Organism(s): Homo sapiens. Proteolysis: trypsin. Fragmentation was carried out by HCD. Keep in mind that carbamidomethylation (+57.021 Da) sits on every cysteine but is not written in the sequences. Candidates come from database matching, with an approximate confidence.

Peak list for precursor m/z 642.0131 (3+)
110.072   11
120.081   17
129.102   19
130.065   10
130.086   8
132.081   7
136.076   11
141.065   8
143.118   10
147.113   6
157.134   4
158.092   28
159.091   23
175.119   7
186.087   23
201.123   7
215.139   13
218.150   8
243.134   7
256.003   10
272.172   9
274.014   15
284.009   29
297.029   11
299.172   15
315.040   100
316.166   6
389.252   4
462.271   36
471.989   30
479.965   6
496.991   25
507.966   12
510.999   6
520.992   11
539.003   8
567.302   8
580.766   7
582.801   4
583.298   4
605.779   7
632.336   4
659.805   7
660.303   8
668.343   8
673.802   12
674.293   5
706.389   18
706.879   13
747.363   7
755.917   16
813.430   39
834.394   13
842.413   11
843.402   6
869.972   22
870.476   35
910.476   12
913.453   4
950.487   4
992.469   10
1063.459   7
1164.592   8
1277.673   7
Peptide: NALN[Deamidated]VSQAWRHALPFAK
Reliability: probable, 85%
Other candidates: other - outside chance, 15%
PTMs: deamidation on N4
Chemical formula: C88H134N26O23
Calculated mass: 1923.0115 Da
Bonds covered: 7 of 16
Protein's organism: Homo sapiens
Observed mass: 1923.017 Da
Ions assigned: 110.072 (imm H) | 120.081 (imm F) | 129.102 (y1-H2O) | 130.086 (y1-NH3) | 147.113 (y1) | 158.092 (a2) | 159.091 (imm W) | 186.087 (b2) | 201.123 (y2-NH3) | 218.150 (y2) | 299.172 (b3) | 316.166 (int(PFA)) | 462.271 (y4) | 706.389 (y12²⁺) | 755.917 (y13²⁺) | 813.430 (y14²⁺) | 869.972 (y15²⁺) | 870.476 (y15²⁺ iso1)